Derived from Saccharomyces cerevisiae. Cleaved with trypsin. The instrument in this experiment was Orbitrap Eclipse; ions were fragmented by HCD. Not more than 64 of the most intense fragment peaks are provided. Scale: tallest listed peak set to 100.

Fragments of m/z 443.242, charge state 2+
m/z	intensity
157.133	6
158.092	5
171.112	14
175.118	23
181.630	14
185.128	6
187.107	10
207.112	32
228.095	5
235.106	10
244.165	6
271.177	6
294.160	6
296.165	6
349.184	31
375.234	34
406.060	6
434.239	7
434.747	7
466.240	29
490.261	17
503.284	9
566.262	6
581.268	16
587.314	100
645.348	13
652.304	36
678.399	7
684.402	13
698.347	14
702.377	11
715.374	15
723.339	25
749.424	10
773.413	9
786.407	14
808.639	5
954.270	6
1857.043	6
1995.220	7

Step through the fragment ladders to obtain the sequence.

The precursor ion at m/z 443.242 carries charge 2+, so its neutral mass is 884.469 Da.

Here is the y series, read from the C-terminus and starting from water plus a proton (19.018):
y1 175.118: +156.100 = R
y3 375.234: +200.116 = maybe L/I + S, or T + V; order not shown
y4 490.261: +115.027 = D
y5 587.314: +97.053 = P
y6 715.374: +128.060 = Q
y7 786.407: +71.033 = A
The last y ion falls 99.07 short of MH+, which corresponds to V

Combined: VAQPD[200.116]R. These steps give only the mass of each gap.

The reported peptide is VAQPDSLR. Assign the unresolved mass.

The gap of 200.116 is SL, calculated 200.116.
Calculated mass 884.472 Da; observed 884.469 Da.

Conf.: 0.99
Fragment annotation: y1-17 at 158.092, b2 at 171.112, y1 at 175.118, a3 at 271.177, y5^2 at 294.160, y6-18^2 at 349.184, y3 at 375.234, prec-18^2 at 434.239, y4 at 490.261, y5 at 587.314, y6-17 at 698.347, y6 at 715.374, y7 at 786.407